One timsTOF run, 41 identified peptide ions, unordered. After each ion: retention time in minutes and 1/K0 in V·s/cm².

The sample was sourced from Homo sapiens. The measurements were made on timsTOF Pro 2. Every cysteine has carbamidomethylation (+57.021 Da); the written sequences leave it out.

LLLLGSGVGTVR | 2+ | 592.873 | 73.2 min | 0.950
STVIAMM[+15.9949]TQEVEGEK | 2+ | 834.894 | 54.7 min | 1.084
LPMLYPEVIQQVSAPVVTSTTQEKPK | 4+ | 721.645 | 89.1 min | 0.992
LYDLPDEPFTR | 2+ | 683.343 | 73.8 min | 0.972
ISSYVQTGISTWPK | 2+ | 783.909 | 66.9 min | 1.080
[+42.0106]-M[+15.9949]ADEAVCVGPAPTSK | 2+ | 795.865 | 47.7 min | 1.042
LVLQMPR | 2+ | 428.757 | 59.0 min | 0.798
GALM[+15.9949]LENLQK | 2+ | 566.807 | 54.5 min | 0.930
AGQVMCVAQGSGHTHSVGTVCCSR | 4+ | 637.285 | 37.5 min | 0.905
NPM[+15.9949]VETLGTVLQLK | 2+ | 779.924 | 78.3 min | 1.062
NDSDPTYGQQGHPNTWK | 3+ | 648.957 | 35.3 min | 0.880
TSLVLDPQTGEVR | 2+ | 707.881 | 59.8 min | 1.003
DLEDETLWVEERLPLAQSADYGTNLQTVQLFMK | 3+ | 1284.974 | 103.7 min | 1.241
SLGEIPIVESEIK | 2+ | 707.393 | 77.5 min | 1.008
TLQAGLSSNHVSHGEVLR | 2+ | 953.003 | 42.0 min | 1.251
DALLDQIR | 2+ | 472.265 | 60.9 min | 0.859
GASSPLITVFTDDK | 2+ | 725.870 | 77.3 min | 1.015
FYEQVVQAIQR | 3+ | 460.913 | 66.5 min | 0.780
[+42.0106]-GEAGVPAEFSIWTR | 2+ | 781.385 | 93.7 min | 1.108
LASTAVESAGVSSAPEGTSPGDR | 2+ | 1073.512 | 50.1 min | 1.229
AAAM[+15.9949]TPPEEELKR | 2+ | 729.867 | 33.4 min | 1.021
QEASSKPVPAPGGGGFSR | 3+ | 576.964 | 36.5 min | 0.895
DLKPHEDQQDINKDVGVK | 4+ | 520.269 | 38.0 min | 0.894
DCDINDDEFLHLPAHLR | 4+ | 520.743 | 73.8 min | 0.815
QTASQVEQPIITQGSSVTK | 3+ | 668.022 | 55.0 min | 0.965
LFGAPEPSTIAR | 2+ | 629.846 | 61.7 min | 0.952
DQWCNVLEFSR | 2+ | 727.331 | 77.9 min | 0.985
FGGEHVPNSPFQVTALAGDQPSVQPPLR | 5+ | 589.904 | 81.5 min | 0.927
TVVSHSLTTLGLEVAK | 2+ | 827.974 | 65.9 min | 1.139
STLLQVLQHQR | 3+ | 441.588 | 60.2 min | 0.766
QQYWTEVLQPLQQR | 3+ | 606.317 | 81.9 min | 0.882
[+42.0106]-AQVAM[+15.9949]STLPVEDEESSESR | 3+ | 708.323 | 67.2 min | 0.965
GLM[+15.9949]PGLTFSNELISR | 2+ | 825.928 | 79.0 min | 1.071
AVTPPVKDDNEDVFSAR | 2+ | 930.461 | 54.8 min | 1.142
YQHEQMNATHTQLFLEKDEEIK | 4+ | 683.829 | 52.5 min | 0.981
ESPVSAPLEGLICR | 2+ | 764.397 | 78.5 min | 0.996
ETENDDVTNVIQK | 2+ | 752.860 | 48.1 min | 1.031
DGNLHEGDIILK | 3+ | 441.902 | 56.3 min | 0.786
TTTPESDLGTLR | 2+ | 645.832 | 51.2 min | 0.972
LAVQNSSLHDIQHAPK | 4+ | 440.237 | 41.0 min | 0.757
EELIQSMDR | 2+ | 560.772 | 50.3 min | 0.897